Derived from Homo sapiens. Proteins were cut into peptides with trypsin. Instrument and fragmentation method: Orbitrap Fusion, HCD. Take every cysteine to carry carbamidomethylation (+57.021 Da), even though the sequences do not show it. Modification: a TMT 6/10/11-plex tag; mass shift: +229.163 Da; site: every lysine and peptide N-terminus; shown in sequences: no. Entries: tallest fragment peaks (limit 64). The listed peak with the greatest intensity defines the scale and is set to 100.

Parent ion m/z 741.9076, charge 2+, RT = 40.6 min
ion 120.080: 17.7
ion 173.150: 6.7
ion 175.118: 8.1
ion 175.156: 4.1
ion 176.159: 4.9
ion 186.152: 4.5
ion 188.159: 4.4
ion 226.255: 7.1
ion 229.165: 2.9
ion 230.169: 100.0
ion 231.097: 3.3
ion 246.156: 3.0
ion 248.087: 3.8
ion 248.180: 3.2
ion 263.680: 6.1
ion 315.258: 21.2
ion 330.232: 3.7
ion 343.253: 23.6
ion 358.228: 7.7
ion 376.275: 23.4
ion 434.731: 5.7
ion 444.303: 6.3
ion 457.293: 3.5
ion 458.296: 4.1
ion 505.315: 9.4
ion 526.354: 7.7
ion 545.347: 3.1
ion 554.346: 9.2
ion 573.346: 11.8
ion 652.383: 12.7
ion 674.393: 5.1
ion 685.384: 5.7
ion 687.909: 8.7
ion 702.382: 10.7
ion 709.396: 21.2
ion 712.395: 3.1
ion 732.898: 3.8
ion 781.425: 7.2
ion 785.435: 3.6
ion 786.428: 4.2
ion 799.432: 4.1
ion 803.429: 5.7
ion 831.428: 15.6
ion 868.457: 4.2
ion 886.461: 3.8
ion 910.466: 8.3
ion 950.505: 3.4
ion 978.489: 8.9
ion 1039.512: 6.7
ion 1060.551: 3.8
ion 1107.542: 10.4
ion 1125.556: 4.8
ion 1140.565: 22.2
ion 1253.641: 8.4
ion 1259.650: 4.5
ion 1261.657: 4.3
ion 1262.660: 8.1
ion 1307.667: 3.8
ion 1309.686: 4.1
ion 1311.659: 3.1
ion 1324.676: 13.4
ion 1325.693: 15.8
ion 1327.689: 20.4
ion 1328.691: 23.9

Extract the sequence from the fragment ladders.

The precursor has m/z 741.9076 and charge 2+, which gives a neutral mass of 1481.801 Da.

The y series goes from the C-terminus, and its starting value is water plus a proton (19.018):
y1 376.275: +357.257 = K(+229.16)
y2 505.315: +129.040 = E
y3 652.383: +147.068 = F
y4 781.425: +129.042 = E
y5 910.466: +129.041 = E
y6 1039.512: +129.046 = E
y7 1140.565: +101.053 = T
Interval from the last y ion to the full peptide (MH+): 342.24 = L/I with the terminal +229.16

b ions in order from the N-terminus, measured from a proton (1.007):
b1 343.253: +342.246 = L/I with the terminal +229.16
b2 444.303: +101.050 = T
b3 573.346: +129.043 = E
b4 702.382: +129.036 = E
b5 831.428: +129.046 = E
b6 978.489: +147.061 = F
b7 1107.542: +129.053 = E
From the last b ion up to MH+ less water: 357.26 = K(+229.16)

Record: peptide ITEEEFEK, matched; mass 1481.802 Da, calculated. Note that the steps do not separate L from I.

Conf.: confident
Explained peaks: 120.080 is immonium F, 230.169 is intact tag, 315.258 is a1, 343.253 is b1, 376.275 is y1, 444.303 is b2, 505.315 is y2, 545.347 is a3, 573.346 is b3, 652.383 is y3, 674.393 is a4, 702.382 is b4, 732.898 is p-H2O++, 781.425 is y4, 803.429 is a5, 831.428 is b5, 910.466 is y5, 950.505 is a6, 978.489 is b6, 1039.512 is y6, 1107.542 is b7, 1140.565 is y7